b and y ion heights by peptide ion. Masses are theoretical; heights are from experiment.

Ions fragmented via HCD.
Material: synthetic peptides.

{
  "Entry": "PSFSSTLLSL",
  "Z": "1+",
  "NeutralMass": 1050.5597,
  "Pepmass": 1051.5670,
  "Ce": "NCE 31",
  "mz": [185.09,219.13,332.16,419.19,506.22,607.27,720.36,833.44,920.47],
  "i": [366,98,464,999,338,535,703,352,127],
  "label": ["b2","y2","b3","b4","b5","b6","b7","b8","b9"]
}

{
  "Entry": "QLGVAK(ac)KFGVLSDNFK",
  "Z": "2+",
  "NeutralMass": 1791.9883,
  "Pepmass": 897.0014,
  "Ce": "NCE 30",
  "mz": [147.11,242.15,294.18,299.17,398.24,408.22,469.28,523.25,610.28,639.38,662.87,698.39,723.37,776.43,822.44,832.97,879.46,1026.53,1154.62,1324.73,1395.76],
  "i": [569,759,280,410,250,410,240,90,460,160,190,200,430,569,70,160,869,999,759,350,450],
  "label": ["y1","b2","y2","b3","b4","y3","b5","y4","y5","b6","y11^2+","y12^2+","y6","y14^2+","y7","y15^2+","y8","y9","y10","y11","y12"]
}

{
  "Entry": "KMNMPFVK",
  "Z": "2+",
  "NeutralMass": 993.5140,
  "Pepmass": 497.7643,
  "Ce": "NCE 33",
  "mz": [147.11,246.18,260.14,393.25,490.30,505.23,602.28,621.34,735.39,749.35,848.42,866.43],
  "i": [999,244,67,44,644,244,89,155,422,289,155,533],
  "label": ["y1","y2","b2","y3","y4","b4","b5","y5","y6","b6","b7","y7"]
}

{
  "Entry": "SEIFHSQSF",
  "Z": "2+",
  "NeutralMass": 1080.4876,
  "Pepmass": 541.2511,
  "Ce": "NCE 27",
  "mz": [166.09,217.08,253.12,330.17,415.20,433.21,458.71,605.27,614.29,701.33,752.34,829.38,865.42,916.42,994.46],
  "i": [999,420,260,40,20,40,60,70,40,70,160,170,320,170,10],
  "label": ["y1","b2","y2","b3","b7^2+","y7^2+","b8^2+","y5","b5","b6","y6","b7","y7","b8","y8"]
}

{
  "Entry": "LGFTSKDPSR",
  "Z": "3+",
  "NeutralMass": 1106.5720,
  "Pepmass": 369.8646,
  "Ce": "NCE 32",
  "mz": [171.11,175.12,180.11,262.15,301.67,345.18,359.20,395.71,469.24,474.23,497.75,602.33,689.36,790.41],
  "i": [40,150,20,30,40,60,999,120,30,180,60,100,210,180],
  "label": ["b2","y1","y3^2+","y2","y5^2+","y6^2+","y3","y7^2+","y8^2+","y4","y9^2+","y5","y6","y7"]
}

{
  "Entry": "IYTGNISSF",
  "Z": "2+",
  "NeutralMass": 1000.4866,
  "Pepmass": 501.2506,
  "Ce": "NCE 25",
  "mz": [166.09,253.12,277.15,340.15,378.20,453.23,549.27,662.35,725.35,749.38,836.41],
  "i": [999,689,180,120,30,30,200,240,70,80,60],
  "label": ["y1","y2","b2","y3","b3","y4","b5","b6","y7","b7","b8"]
}

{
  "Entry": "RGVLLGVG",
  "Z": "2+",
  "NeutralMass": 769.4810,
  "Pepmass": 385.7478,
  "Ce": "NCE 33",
  "mz": [175.11,270.19,313.20,426.28,539.37,596.39],
  "i": [50,10,30,230,90,999],
  "label": ["y2","b5^2+","b3","b4","b5","b6"]
}

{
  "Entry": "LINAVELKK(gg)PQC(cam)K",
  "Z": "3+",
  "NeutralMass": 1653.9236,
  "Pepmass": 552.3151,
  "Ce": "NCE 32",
  "mz": [147.11,227.18,307.14,341.22,412.26,435.20,451.75,508.29,532.25,572.81,622.34,640.37,657.86,714.89,771.43,774.39,902.49,1015.57,1144.61,1243.68],
  "i": [40,190,110,70,20,10,30,100,430,120,260,10,270,999,210,230,160,160,180,40],
  "label": ["y1","b2","y2","b3","b4","y3","y6^2+","y7^2+","y4","y8^2+","y9^2+","b6","y10^2+","y11^2+","y12^2+","y5","y6","y7","y8","y9"]
}

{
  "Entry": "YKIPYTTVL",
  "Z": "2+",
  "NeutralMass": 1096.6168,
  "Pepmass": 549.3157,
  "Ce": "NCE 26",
  "mz": [132.10,231.17,292.17,405.25,434.23,693.38,766.41,806.47,867.46,966.53],
  "i": [749,400,340,360,210,180,200,320,999,699],
  "label": ["y1","y2","b2","b3","b7^2+","y6","b6","y7","b7","b8"]
}

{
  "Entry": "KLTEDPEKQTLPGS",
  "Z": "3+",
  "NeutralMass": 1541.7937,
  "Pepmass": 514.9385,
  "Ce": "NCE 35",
  "mz": [106.05,163.07,242.19,260.12,343.23,373.21,472.28,474.26,535.28,585.80,587.30,642.35,707.86,813.40,941.49,1069.55],
  "i": [250,20,80,999,30,10,40,10,40,80,220,60,10,70,40,10],
  "label": ["y1","y2","b2","y3","b3","y4","b4","y5","b9^2+","b10^2+","b5","b11^2+","y13^2+","b7","b8","b9"]
}